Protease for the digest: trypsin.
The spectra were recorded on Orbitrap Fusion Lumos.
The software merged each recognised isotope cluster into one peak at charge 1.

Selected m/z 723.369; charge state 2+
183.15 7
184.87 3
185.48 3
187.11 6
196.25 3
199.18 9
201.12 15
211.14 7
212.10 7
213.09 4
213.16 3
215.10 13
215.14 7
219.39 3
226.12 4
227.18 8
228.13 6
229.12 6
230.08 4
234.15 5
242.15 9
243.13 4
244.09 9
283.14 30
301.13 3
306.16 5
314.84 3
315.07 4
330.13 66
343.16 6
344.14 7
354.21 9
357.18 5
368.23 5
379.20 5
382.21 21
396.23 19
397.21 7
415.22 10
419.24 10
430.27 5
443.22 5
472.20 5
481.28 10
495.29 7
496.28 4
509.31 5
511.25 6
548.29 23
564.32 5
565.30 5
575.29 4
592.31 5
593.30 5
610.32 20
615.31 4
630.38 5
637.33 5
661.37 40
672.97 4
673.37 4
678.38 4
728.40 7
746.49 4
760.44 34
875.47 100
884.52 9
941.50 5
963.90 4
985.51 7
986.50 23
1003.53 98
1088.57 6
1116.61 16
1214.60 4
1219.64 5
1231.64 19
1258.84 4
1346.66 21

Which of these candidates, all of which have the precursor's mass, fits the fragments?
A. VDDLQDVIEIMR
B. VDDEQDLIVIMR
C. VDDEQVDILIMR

Answer: A
Matched b and y ions: 13 for A, 7 for B and 8 for C.

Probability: 99%
Fragment annotation:
a2	187.11
internal DL-CO	201.12
internal VI	213.16
b2	215.10
internal IE-CO	215.14
internal DL	229.12
internal LQ	242.15
internal IE	243.13
internal QD	244.09
y2	306.16
b3	330.13
internal QDV	343.16
internal DDL	344.14
internal DLQ	357.18
a4	415.22
y3	419.24
b4	443.22
internal DDLQ	472.20
y4	548.29
y5	661.37
y6	760.44
y7	875.47
y8-H2O	985.51
y8-NH3	986.50
y8	1003.53
y9	1116.61
y10-NH3	1214.60
y10	1231.64
y11	1346.66